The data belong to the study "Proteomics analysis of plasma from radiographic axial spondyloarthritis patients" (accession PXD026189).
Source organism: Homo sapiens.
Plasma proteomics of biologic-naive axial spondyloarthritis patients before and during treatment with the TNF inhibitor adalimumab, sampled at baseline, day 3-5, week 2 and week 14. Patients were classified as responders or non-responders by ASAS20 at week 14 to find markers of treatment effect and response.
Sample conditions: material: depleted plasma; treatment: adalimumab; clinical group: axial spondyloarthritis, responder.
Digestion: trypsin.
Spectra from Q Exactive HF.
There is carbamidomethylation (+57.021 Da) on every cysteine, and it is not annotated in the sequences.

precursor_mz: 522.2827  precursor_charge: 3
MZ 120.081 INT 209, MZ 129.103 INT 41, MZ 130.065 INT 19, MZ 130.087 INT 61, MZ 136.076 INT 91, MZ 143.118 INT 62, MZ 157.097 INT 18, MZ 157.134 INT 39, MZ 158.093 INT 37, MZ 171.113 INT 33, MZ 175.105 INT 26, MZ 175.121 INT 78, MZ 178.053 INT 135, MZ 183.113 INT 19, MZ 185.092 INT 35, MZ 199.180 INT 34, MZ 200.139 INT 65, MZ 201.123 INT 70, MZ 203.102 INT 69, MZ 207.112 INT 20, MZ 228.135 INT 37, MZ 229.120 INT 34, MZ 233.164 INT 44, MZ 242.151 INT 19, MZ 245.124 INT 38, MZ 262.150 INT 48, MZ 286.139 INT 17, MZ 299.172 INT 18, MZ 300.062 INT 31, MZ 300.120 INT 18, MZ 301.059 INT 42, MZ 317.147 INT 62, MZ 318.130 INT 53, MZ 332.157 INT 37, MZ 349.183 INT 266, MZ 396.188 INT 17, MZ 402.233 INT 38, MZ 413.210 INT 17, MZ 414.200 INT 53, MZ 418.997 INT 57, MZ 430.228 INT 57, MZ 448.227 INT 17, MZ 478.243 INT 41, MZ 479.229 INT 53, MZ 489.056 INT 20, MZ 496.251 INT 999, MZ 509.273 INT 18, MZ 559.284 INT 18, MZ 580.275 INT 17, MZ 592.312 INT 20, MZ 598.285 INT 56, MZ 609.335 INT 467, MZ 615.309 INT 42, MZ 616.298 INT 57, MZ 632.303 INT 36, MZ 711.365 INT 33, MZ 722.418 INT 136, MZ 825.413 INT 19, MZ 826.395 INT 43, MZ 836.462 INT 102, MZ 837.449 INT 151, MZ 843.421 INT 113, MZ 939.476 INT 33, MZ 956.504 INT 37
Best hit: TTNIQ(+0.98)GINLLFSSR 70% / TTNIQGIN(+0.98)LLFSSR 15% / TTN(+0.98)IQGINLLFSSR 10%
Positional isomers that this scan does not fully resolve.
Measured neutral mass: 1563.826 Da
Fragment assignments (top candidate): 120.081 Imm-F, 143.118 internal GI-CO, 158.093 y1-NH3, 171.113 internal GI, 175.105 a2, 175.121 y1, 185.092 b2-H2O, 200.139 internal NI-CO, 203.102 b2, 228.135 internal NI, 245.124 y2-NH3, 262.150 y2, 300.120 b3-NH3, 317.147 b3, 332.157 y3-NH3, 349.183 y3, 402.233 a4, 414.200 internal NIQ(+0.98)G, 430.228 b4, 478.243 y4-H2O, 479.229 y4-NH3, 496.251 y4, 592.312 y5-NH3, 598.285 b6-H2O, 609.335 y5, 616.298 b6, 711.365 b7-H2O, 722.418 y6, 825.413 b8-H2O, 826.395 b8-NH3, 836.462 y7, 843.421 b8, 939.476 b9-NH3, 956.504 b9